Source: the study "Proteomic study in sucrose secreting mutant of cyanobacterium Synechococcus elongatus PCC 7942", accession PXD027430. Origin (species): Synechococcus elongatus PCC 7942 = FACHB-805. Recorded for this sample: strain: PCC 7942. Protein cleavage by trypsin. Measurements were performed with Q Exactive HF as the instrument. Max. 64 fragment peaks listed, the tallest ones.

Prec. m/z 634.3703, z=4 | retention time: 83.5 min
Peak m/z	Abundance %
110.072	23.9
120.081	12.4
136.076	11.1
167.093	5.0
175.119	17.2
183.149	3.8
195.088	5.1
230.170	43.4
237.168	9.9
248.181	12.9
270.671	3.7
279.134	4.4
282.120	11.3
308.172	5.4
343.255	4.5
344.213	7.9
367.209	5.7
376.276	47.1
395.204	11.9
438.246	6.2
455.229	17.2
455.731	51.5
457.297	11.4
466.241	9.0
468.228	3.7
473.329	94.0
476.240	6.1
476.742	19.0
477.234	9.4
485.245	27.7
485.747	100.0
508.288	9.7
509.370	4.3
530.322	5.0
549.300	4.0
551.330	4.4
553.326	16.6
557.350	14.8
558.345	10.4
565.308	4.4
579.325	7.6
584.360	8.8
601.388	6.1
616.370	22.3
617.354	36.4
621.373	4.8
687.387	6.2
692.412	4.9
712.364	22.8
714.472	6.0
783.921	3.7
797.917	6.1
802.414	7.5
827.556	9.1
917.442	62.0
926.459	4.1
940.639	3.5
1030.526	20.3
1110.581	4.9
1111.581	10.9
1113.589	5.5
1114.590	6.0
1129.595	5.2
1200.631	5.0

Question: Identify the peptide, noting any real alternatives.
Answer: [TMT6plex]-NLTEDDLVAISGHILLQPK[TMT6plex]
Certainty: very strong
Other contenders: n/a

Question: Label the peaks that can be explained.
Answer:
m/z 110.07: immonium H
m/z 230.17: intact tag
m/z 237.17: y2++
m/z 282.12: internal SGH
m/z 308.17: internal GHI
m/z 344.21: b1
m/z 376.28: y1
m/z 395.20: internal ISGH
m/z 457.30: b2
m/z 473.33: y2
m/z 558.35: b3
m/z 584.36: y3-NH3
m/z 601.39: y3
m/z 687.39: b4
m/z 714.47: y4
m/z 797.92: b13++
m/z 802.41: b5
m/z 827.56: y5
m/z 917.44: b6
m/z 940.64: y6
m/z 1030.53: b7
m/z 1111.58: b8-H2O
m/z 1129.60: b8
m/z 1200.63: b9